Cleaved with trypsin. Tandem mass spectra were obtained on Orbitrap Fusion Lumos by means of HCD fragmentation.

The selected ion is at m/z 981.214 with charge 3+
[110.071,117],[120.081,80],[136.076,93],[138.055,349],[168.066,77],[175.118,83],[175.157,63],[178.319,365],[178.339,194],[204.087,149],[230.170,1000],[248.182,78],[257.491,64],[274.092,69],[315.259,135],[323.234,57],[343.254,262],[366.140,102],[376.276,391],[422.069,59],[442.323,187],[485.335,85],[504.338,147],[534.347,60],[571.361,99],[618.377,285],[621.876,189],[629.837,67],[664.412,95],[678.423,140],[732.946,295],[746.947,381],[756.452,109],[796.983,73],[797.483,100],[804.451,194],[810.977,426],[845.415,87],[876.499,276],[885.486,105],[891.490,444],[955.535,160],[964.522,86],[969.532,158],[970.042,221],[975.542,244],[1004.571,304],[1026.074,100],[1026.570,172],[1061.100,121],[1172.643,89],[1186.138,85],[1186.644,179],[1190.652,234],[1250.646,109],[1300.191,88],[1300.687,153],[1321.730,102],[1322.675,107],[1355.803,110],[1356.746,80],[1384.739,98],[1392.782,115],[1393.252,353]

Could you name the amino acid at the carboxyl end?
That is lysine (K).

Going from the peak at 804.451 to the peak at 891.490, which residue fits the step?
Delta = 87.039; match: serine (S) (residue mass 87.032).

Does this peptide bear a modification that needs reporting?
Yes, this peptide carries a TMT 6/10/11-plex tag on the N-terminus, a TMT 6/10/11-plex tag on K7 and a TMT 6/10/11-plex tag on K18.

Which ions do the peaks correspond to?
376.28 (y1 +K(tmt)) | 504.34 (y2 +Q) | 618.38 (y3 +N) | 804.45 (y4 +W) | 891.49 (y5 +S) | 1004.57 (y6 +L) | 1190.65 (y7 +W) | 1186.14 (y15++) | 1250.65 (y16++ +E) | 1300.19 (y17++ +V) | 343.25 (b1 +(tmt)-L) | 442.32 (b2 +V) | 571.36 (b3 +E) | 756.45 (b5 +GQ) | 885.49 (b6 +E) | 621.88 (b7++ +K(tmt)) | 678.42 (b8++ +L) | 746.95 (b9++ +H) | 810.98 (b10++ +Q) | 876.50 (b11++ +M) | 969.53 (b12++ +W) | 1026.07 (b13++ +L) | 1172.64 (y7-H2O) | 315.26 (a1) | 975.54 (precursor-NH3+++) | 110.07 (imm H) | 230.17 (cleaved tag) | 970.04 (b12++ isotope) | 1026.57 (b13++ isotope) | 1186.64 (y15++ isotope) | 1300.69 (y17++ isotope)

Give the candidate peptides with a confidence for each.
1. (tmt)-LVEGQEK(tmt)LHQMWLSWNQK(tmt): 99%

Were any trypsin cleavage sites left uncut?
The peptide has 1, after K7.

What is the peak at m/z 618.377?
m/z 618.377 is assigned as y3, that is, the last 3 residues (NQK), charge 1+.